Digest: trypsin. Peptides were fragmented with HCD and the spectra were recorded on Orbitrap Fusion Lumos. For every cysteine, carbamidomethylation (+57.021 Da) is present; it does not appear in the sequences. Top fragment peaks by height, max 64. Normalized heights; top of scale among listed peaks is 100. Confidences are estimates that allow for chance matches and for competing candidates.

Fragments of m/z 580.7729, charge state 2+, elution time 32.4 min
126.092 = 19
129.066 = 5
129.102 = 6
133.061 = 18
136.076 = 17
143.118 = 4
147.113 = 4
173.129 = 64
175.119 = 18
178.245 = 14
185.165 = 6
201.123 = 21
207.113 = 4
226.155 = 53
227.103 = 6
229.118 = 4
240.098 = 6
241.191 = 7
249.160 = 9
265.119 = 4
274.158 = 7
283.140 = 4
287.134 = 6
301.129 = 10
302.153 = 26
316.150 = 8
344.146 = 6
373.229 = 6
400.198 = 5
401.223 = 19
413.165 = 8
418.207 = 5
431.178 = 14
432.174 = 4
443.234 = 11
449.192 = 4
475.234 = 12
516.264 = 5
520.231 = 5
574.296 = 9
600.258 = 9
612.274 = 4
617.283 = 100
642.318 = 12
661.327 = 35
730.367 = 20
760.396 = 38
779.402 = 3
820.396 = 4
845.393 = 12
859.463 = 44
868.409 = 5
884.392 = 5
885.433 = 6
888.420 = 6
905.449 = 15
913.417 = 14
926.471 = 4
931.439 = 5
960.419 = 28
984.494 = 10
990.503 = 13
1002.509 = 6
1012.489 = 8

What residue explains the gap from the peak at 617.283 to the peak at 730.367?
Delta = 113.084; match: leucine or isoleucine (L/I) (residue mass 113.084).

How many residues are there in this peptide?
Residues: 10.

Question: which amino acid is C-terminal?
R = arginine.

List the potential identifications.
SLDDLPANCR (prob. 99%)

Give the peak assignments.
173.13 [a2] | 175.12 [y1] | 201.12 [b2] | 283.14 [int(PAN)] | 316.15 [b3] | 344.15 [int(LDD)] | 413.17 [b4-H2O] | 431.18 [b4] | 449.19 [y3] | 520.23 [y4] | 600.26 [y5-NH3] | 617.28 [y5] | 730.37 [y6] | 845.39 [y7] | 960.42 [y8]

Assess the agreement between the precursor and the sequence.
From the calculated m/z, 580.7719, an error of +1.8 ppm follows.